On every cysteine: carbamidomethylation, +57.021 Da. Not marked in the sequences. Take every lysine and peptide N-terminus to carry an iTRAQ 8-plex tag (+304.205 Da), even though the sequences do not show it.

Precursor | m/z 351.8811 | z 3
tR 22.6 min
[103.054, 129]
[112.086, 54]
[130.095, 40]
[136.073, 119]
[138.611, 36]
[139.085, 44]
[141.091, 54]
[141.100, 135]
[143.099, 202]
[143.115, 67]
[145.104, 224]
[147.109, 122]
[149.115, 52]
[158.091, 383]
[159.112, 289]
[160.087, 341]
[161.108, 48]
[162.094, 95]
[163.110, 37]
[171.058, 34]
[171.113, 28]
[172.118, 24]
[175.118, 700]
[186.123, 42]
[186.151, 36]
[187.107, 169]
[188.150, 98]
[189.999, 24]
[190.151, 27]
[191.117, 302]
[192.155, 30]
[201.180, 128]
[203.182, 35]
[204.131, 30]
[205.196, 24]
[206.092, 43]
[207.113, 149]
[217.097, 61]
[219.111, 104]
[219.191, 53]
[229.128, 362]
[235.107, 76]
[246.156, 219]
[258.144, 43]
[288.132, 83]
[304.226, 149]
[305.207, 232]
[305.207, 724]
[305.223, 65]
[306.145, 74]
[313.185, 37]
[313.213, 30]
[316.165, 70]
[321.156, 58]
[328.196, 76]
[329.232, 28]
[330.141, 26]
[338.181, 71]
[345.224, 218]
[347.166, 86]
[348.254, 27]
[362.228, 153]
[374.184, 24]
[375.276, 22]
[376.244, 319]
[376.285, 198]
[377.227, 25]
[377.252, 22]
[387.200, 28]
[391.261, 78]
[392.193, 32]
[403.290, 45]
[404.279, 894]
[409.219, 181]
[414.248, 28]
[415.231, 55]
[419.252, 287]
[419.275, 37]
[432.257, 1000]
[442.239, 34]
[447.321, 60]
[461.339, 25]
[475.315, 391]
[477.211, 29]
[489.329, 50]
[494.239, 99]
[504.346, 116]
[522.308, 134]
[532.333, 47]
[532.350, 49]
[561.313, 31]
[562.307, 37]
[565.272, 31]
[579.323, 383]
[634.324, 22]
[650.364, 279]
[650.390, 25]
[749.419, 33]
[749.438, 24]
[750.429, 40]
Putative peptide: VAFSVAR, almost certain
PTMs: only the fixed ones
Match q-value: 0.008
Protein match: Large ribosomal subunit protein uL3 (Rpl3, P27659)
Taxon: Mus musculus
Measured neutral mass: 1052.621 Da
Stretches of unproven order: none
Peak annotations: 112.086: imm. R-NH3; 158.091: y1-NH3; 159.112: SV-CO internal; 171.113: VA internal; 175.118: y1; 187.107: SV internal; 191.117: AF-CO internal; 207.113: FS-CO internal; 217.097: FS-H2O internal; 219.111: AF internal; 229.128: y2-NH3; 235.107: FS internal; 246.156: y2; 258.144: SVA internal; 288.132: AFS-H2O internal; 306.145: AFS internal; 328.196: y3-NH3; 345.224: y3; 376.285: a1; 404.279: b1; 414.248: y4-H2O; 415.231: y4-NH3; 432.257: y4; 447.321: a2; 475.315: b2; 561.313: y5-H2O; 562.307: y5-NH3; 579.323: y5; 650.364: y6

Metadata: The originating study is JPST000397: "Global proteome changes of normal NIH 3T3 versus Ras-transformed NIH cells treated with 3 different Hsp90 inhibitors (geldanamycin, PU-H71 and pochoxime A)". Source species: Mus musculus. Experimental condition: material: cultured fibroblast cells; time: 24 h treatment; medium: DMEM with 10% fetal bovine serum; mixed in run: normal NIH-3T3 and Ras-transformed NIH-3T3 cells treated with vehicle (DMSO), geldanamycin, PU-H71 or pochoxime A. Proteins were cut into peptides with trypsin. Analysis was carried out on TripleTOF 5600.